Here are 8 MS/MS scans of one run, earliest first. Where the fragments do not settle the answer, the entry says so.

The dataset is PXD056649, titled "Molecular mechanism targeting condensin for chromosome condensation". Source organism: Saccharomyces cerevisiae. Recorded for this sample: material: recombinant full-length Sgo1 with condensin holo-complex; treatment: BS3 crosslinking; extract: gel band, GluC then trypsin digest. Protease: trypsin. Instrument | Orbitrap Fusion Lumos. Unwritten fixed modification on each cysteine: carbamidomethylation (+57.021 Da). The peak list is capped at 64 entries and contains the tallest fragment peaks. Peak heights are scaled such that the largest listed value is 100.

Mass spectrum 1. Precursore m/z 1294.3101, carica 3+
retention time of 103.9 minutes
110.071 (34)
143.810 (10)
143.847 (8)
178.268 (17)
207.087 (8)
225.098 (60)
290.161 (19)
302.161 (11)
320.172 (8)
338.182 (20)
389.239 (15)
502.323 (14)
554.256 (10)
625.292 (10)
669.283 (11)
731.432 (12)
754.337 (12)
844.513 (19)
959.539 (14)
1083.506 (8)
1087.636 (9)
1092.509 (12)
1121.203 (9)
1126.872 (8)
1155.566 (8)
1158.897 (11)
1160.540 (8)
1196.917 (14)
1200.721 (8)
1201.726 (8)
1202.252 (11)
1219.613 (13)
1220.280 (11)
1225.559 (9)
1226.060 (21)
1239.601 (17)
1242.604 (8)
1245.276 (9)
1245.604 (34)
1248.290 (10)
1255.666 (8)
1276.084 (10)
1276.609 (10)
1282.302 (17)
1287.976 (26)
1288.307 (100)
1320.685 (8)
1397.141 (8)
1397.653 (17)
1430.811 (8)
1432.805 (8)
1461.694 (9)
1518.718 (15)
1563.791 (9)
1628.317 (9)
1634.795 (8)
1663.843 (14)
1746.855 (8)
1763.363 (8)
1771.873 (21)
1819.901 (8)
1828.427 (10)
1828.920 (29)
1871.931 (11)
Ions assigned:
* 110.071 = imm H
* 207.087 = b2-H2O
* 225.098 = b2
* 320.172 = b3-H2O
* 338.182 = b3
* 389.239 = y3
* 502.323 = y4
* 554.256 = b5
* 625.292 = b6
* 731.432 = y6
* 754.337 = b7
* 844.513 = y7
* 959.539 = y8
* 1083.506 = b19-H2O^2+
* 1087.636 = y9
* 1092.509 = b19^2+
* 1200.721 = y10
* 1201.726 = y10 M+1
* 1225.559 = b21^2+
* 1226.060 = b21^2+ M+1
* 1248.290 = y32^3+
* 1255.666 = y21^2+
* 1276.084 = b22^2+
* 1287.976 = precursor-H2O^3+
* 1288.307 = precursor-NH3^3+
* 1397.141 = b24^2+
* 1397.653 = b24^2+ M+1
* 1430.811 = y12
* 1518.718 = b26^2+
* 1563.791 = y26^2+
* 1628.317 = y27^2+
* 1663.843 = y28^2+
* 1763.363 = y30-NH3^2+
* 1771.873 = y30^2+
* 1819.901 = y31-NH3^2+
* 1828.427 = y31^2+
* 1828.920 = y31^2+ M+1
* 1871.931 = y32^2+
What it could be:
* HSISEAENMLEELRGQQ[+0.9840]TEHETEIKDLTQLLEK as its M+1 isotope: very low
* HSISEAENMLEELRGQ[+0.9840]QTEHETEIKDLTQLLEK as its M+1 isotope: very low
* HSISEAEN[+0.9840]MLEELRGQQTEHETEIKDLTQLLEK as its M+1 isotope: very low
Organism: Saccharomyces cerevisiae

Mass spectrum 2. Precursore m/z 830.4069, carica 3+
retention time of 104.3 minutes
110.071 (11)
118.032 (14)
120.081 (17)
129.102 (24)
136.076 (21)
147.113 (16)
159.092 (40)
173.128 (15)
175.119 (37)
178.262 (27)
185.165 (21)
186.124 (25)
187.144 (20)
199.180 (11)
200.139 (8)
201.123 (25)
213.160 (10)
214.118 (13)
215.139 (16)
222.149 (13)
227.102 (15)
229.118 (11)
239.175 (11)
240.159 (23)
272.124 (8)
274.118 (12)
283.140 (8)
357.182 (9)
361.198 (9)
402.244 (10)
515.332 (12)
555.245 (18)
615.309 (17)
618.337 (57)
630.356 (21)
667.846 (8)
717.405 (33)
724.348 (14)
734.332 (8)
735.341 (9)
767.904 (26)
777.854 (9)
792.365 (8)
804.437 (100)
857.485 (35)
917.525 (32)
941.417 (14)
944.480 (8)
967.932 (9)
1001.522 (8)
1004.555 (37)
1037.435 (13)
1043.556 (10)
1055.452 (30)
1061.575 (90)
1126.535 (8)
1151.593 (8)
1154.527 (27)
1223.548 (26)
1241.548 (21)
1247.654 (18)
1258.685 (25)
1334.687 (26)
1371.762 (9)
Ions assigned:
* 110.071 = imm H
* 159.092 = imm W
* 173.128 = int(SI-CO)
* 175.119 = y1
* 201.123 = int(SI)
* 214.118 = int(GGV)
* 274.118 = int(SW)
* 618.337 = y5
* 667.846 = y12^2+
* 717.405 = y6
* 735.341 = b7-H2O
* 792.365 = b8-H2O
* 804.437 = y7
* 917.525 = y8
* 941.417 = b9
* 1004.555 = y9
* 1043.556 = y10-H2O
* 1055.452 = b11
* 1061.575 = y10
* 1126.535 = a12
* 1154.527 = b12
* 1223.548 = b13-H2O
* 1241.548 = b13
* 1247.654 = y11
* 1334.687 = y12
What it could be:
* ESIAHSQGMGGVSWGSISVGSWLR as its M+1 isotope: fairly high
Modifications: none | Organism: Saccharomyces cerevisiae | Residues whose order the peaks leave open: E1-M9, G20-L23

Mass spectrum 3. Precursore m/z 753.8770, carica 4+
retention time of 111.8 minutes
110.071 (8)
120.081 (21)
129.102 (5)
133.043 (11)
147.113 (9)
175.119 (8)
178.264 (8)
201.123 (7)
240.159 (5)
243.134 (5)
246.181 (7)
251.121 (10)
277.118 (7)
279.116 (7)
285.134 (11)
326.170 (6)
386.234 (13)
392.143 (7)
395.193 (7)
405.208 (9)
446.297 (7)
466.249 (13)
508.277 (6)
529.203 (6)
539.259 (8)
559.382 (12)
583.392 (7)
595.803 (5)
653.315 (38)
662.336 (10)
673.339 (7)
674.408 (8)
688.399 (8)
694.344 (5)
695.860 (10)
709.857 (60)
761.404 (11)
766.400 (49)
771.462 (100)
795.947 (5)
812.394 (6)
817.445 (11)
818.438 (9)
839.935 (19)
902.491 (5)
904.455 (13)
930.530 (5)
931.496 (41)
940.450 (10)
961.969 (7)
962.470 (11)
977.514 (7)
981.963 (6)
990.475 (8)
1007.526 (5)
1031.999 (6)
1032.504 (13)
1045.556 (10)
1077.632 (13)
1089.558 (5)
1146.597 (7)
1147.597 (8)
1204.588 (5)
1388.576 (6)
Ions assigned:
* 110.071 = imm H
* 120.081 = imm F
* 129.102 = y1-H2O
* 133.043 = imm C(cam)
* 147.113 = y1
* 201.123 = int(LS)
* 246.181 = y2
* 277.118 = int(FE)
* 285.134 = b2
* 326.170 = int(PDL)
* 386.234 = y7^2+
* 392.143 = int(FED)
* 446.297 = y4
* 466.249 = y8^2+
* 529.203 = b4
* 539.259 = b9^2+
* 559.382 = y5
* 595.803 = b10^2+
* 653.315 = b11^2+
* 674.408 = y6
* 694.344 = b18^3+
* 709.857 = b12^2+
* 766.400 = b13^2+
* 771.462 = y7
* 812.394 = b7
* 839.935 = b14^2+
* 904.455 = b15^2+
* 931.496 = y8
* 940.450 = b8
* 961.969 = b16^2+
* 962.470 = b16^2+ M+1
* 981.963 = b17-NH3^2+
* 990.475 = b17^2+
* 1031.999 = b18-H2O^2+
* 1032.504 = b18-H2O^2+ M+1
* 1089.558 = y10
* 1204.588 = y11
What it could be:
* HFEDIGIQHLDLIFEDGTCPDLSIVK as its M+1 isotope: high
Modifications: only the fixed ones | Organism: Saccharomyces cerevisiae | Residues whose order the peaks leave open: H1-F2, E3-D4, I5-I7, S23-I24

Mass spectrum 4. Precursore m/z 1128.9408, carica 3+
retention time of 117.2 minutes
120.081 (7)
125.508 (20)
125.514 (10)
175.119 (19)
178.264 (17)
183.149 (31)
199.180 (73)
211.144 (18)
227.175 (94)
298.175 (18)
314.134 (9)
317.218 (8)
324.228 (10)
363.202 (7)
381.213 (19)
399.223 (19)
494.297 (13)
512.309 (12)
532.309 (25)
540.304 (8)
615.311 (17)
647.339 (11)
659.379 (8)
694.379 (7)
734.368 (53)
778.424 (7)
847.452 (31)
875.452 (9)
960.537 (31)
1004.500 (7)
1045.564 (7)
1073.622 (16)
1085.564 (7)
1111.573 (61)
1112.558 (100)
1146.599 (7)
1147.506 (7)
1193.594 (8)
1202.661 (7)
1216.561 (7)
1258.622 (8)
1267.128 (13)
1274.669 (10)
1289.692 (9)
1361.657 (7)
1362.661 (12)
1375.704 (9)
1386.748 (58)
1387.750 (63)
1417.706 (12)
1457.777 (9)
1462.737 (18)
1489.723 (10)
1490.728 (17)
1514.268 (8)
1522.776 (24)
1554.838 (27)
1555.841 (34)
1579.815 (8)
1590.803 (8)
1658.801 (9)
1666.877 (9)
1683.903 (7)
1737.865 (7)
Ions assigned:
* 120.081 = imm F
* 183.149 = int(IP-CO)
* 199.180 = a2
* 211.144 = int(IP)
* 227.175 = b2
* 298.175 = int(PIS)
* 314.134 = int(PSE)
* 317.218 = y3
* 324.228 = int(IIP)
* 399.223 = int(PIST)
* 512.309 = int(PISTI)
* 532.309 = y5
* 540.304 = int(PSEIL)
* 647.339 = y6
* 659.379 = int(PISTIF)
* 734.368 = y7
* 847.452 = y8
* 960.537 = y9
* 1073.622 = y10
* 1085.564 = y20^2+
* 1193.594 = y22^2+
* 1202.661 = y11
* 1258.622 = y23-NH3^2+
* 1267.128 = y23^2+
* 1289.692 = y12
* 1386.748 = y13
* 1387.750 = y13 M+1
* 1417.706 = y26^2+
* 1457.777 = y14
* 1514.268 = y28-NH3^2+
* 1522.776 = y28^2+
* 1554.838 = y15
* 1555.841 = y15 M+1
* 1683.903 = b15-H2O
What it could be:
* IIIPISTIFTDEKN[+0.9840]DQPAPSEILISDSQGLK as its M+1 isotope: medium
* IIIPISTIFTDEKNDQ[+0.9840]PAPSEILISDSQGLK as its M+1 isotope: very low
Organism: Saccharomyces cerevisiae

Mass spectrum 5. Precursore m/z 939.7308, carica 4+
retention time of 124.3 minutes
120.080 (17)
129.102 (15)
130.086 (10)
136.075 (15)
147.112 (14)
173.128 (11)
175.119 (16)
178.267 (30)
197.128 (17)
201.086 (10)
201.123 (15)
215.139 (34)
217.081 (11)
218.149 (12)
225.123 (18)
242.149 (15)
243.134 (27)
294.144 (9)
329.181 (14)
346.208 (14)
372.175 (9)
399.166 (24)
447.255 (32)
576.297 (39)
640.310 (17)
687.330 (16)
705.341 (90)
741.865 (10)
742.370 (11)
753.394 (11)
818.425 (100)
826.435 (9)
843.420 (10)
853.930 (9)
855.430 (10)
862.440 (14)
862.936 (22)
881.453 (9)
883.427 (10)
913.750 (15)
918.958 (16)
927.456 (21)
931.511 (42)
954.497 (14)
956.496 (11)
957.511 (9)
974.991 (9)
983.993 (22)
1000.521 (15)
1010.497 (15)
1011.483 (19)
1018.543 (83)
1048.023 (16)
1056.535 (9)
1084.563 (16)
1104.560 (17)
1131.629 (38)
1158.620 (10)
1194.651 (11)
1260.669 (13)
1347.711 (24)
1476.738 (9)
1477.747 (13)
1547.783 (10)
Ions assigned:
* 129.102 = y1-H2O
* 130.086 = y1-NH3
* 147.112 = y1
* 201.086 = int(AE)
* 201.123 = y2-NH3
* 215.139 = a2
* 217.081 = int(ES)
* 218.149 = y2
* 225.123 = b2-H2O
* 242.149 = int(LQ)
* 243.134 = b2
* 329.181 = y3-NH3
* 346.208 = y3
* 372.175 = b3
* 399.166 = int(PWD)
* 447.255 = y4
* 576.297 = y5
* 640.310 = int(PWDLQ)
* 687.330 = y6-H2O
* 705.341 = y6
* 753.394 = int(PWDLQL)
* 818.425 = y7
* 855.430 = a7
* 883.427 = b7
* 927.456 = b15^2+
* 931.511 = y8
* 974.991 = b16-H2O^2+
* 983.993 = b16^2+
* 1000.521 = y9-H2O
* 1011.483 = b8
* 1018.543 = y9
* 1048.023 = b17^2+
* 1104.560 = b18^2+
* 1131.629 = y10
* 1260.669 = y11
* 1347.711 = y12
* 1476.738 = y13
* 1477.747 = y13 M+1
* 1547.783 = y14
What it could be:
* ELEPWDLQLQEKESQIQLAESELSLLEETQAK as its M+1 isotope: high
Modifications: none | Organism: Saccharomyces cerevisiae | Residues whose order the peaks leave open: E1-L2, P4-L7, L9-Q15

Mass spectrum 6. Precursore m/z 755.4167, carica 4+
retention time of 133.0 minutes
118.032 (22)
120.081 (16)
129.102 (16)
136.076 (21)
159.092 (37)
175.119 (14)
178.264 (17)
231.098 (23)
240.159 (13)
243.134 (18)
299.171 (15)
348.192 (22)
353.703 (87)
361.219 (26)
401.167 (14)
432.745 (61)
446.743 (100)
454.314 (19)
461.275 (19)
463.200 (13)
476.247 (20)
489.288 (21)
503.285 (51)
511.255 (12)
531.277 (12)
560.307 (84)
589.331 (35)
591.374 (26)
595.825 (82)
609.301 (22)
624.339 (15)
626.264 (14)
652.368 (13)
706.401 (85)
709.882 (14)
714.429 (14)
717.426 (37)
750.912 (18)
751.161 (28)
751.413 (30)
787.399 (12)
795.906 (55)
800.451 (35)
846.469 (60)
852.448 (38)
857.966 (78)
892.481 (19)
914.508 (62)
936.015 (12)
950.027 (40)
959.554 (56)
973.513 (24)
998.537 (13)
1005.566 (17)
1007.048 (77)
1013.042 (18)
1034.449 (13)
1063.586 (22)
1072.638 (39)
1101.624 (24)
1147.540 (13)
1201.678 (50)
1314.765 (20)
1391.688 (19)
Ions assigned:
* 159.092 = imm W
* 175.119 = y1
* 243.134 = int(IE)
* 299.171 = int(LNA)
* 353.703 = b6^2+
* 361.219 = y3
* 401.167 = int(LDGD)
* 446.743 = b7^2+
* 454.314 = b4
* 476.247 = y4
* 503.285 = b8^2+
* 560.307 = b9^2+
* 589.331 = y5
* 591.374 = b5
* 595.825 = b10^2+
* 652.368 = b11^2+
* 706.401 = b6
* 709.882 = b12^2+
* 714.429 = y12^2+
* 717.426 = y6
* 750.912 = precursor-NH3^4+
* 751.161 = precursor-NH3^4+ M+1
* 751.413 = precursor-NH3^4+ M+2
* 787.399 = b14-NH3^2+
* 795.906 = b14^2+
* 800.451 = y14^2+
* 846.469 = y7
* 852.448 = b15^2+
* 857.966 = y15^2+
* 892.481 = b7
* 914.508 = y16^2+
* 950.027 = y17^2+
* 959.554 = y8
* 973.513 = b17^2+
* 998.537 = y18-NH3^2+
* 1005.566 = b8
* 1007.048 = y18^2+
* 1063.586 = y19^2+
* 1072.638 = y9
* 1201.678 = y10
* 1314.765 = y11
What it could be:
* RLIAHDWLNALDGDLIELLEKLDVSR as its M+1 isotope: high
Modifications: none | Organism: Saccharomyces cerevisiae | Residues whose order the peaks leave open: R1-A4, G13-D14, V24-S25

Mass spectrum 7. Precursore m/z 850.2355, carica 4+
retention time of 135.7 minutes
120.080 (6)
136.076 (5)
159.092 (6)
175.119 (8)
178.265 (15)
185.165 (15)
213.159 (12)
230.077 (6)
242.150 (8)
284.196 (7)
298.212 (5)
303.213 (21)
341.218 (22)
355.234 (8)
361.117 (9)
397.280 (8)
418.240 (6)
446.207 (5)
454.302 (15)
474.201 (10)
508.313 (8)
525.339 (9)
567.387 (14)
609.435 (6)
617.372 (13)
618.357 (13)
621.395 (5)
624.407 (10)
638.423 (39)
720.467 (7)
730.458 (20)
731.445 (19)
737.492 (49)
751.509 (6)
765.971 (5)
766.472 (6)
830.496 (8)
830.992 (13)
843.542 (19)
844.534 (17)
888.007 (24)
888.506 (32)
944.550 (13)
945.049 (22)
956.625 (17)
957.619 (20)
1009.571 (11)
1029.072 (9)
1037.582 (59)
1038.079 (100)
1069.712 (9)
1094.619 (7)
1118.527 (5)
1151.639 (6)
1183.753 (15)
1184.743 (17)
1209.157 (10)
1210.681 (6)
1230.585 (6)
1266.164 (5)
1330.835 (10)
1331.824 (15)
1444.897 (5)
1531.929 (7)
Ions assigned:
* 120.080 = imm F
* 175.119 = y1
* 185.165 = a2
* 213.159 = b2
* 230.077 = int(DN)
* 242.150 = int(LQ)
* 284.196 = int(LAV)
* 298.212 = int(LLA)
* 303.213 = y2
* 341.218 = b3
* 355.234 = int(LQL)
* 361.117 = int(MDN)
* 397.280 = int(LLAV)
* 454.302 = b4
* 474.201 = int(IMDN)
* 567.387 = b5
* 617.372 = y5
* 621.395 = b6-NH3
* 638.423 = b6
* 720.467 = b7-NH3
* 730.458 = y6
* 737.492 = b7
* 765.971 = y13^2+
* 766.472 = y13^2+ M+1
* 830.496 = y14^2+
* 830.992 = y14^2+ M+1
* 843.542 = y7
* 888.007 = y15^2+
* 888.506 = y15^2+ M+1
* 944.550 = y16^2+
* 945.049 = y16^2+ M+1
* 956.625 = y8
* 1029.072 = y18-NH3^2+
* 1037.582 = y18^2+
* 1038.079 = y18^2+ M+1
* 1069.712 = y9
* 1183.753 = y10
* 1210.681 = b11
What it could be:
* VLQLLAVIMDNIGEIDESLFNLLILSLNKR as its M+1 isotope: medium
* VLQLLAVIMDNIGEIDESLFN[+0.9840]LLILSLNKR: very low
The 1 Da shift has two readings: isotope or deamidation.
Organism: Saccharomyces cerevisiae

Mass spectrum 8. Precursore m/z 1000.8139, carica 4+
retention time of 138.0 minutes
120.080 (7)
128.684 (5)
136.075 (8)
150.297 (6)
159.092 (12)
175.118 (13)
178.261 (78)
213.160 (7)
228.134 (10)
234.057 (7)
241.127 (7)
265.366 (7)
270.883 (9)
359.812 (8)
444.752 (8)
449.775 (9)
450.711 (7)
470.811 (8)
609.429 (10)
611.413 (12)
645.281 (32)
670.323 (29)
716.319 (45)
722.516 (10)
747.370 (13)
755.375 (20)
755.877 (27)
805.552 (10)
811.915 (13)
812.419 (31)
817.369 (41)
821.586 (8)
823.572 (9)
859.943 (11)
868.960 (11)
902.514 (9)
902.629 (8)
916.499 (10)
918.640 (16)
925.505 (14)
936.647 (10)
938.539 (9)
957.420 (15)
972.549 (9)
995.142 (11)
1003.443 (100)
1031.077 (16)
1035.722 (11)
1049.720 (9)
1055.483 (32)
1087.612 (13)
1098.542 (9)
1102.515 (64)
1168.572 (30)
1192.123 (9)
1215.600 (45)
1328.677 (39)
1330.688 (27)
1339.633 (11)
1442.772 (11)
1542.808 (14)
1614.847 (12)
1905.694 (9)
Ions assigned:
* 120.080 = imm F
* 136.075 = imm Y
* 159.092 = imm W
* 175.118 = y1
* 213.160 = int(VL)
* 228.134 = int(LN)
* 645.281 = y4
* 670.323 = b14^2+
* 716.319 = y5
* 755.375 = b16^2+
* 755.877 = b16^2+ M+1
* 811.915 = b17^2+
* 812.419 = b17^2+ M+1
* 817.369 = y6
* 859.943 = b18-NH3^2+
* 972.549 = b20-H2O^2+
* 1003.443 = y7
* 1031.077 = b21^2+
* 1055.483 = b11
* 1087.612 = b22^2+
* 1102.515 = y8
* 1168.572 = b12
* 1215.600 = y9
* 1328.677 = y10
* 1339.633 = b14
* 1542.808 = y12
What it could be:
* AAGGQGHFTEVLNGIGIILLVLVIATLLLVWTACFYR as its M+1 isotope: fairly high
Modifications: only the fixed ones | Organism: Saccharomyces cerevisiae | Residues whose order the peaks leave open: A1-V11, N13-G14, I15-G16, I18-V21, V23-A25, T26-L27, C34-Y36